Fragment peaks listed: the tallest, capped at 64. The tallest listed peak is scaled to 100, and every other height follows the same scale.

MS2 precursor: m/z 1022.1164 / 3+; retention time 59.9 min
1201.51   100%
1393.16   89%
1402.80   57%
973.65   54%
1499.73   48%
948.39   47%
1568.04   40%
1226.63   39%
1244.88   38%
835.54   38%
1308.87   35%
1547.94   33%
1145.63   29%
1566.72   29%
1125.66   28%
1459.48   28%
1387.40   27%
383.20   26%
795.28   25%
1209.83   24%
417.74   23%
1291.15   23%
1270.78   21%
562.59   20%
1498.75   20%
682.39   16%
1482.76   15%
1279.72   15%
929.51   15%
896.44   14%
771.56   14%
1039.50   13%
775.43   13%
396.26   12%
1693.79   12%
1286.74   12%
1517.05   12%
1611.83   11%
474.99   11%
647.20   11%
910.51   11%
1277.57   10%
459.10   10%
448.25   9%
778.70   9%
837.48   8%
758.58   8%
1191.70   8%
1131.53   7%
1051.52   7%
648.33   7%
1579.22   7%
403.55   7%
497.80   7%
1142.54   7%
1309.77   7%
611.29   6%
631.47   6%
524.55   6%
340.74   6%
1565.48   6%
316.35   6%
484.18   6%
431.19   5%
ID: YKDSTSLDQ(+0.98)SPTEIPGHEDDALSEWNE
Estimated probability: 65%
Other candidates: YKDSTSLDQSPTEIPGHEDDALSEWNE via the M+1 peak, 10%
Precursor neutral mass: 3063.327 Da
Interpreted peaks, taking the likeliest candidate: 448.25 -> y3; 1498.75 -> y13; 1611.83 -> y14; 1387.40 -> y25++; 682.39 -> b6; 795.28 -> b7; 910.51 -> b8; 1039.50 -> b9; 1566.72 -> b14; 929.51 -> b17++; 1051.52 -> b19++; 1201.51 -> b22++; 1244.88 -> b23++; 1308.87 -> b24++; 1459.48 -> b26++; 431.19 -> y3-NH3; 647.20 -> y5-NH3; 1226.63 -> y22-H2O++; 1393.16 -> b25-H2O++

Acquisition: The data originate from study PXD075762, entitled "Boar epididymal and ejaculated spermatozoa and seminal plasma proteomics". organism=Sus scrofa domesticus. Sample details: strain: Pietrain; material: epididymal spermatozoa; health: mature fertile; fraction: gel band 16; extract: SDS extraction, SDS-PAGE in-gel tryptic digest. Enzyme: trypsin. Peptides were fragmented with CID and the spectra were recorded on LTQ Orbitrap Velos. MS2 resolution: low (0.5 m/z tolerance).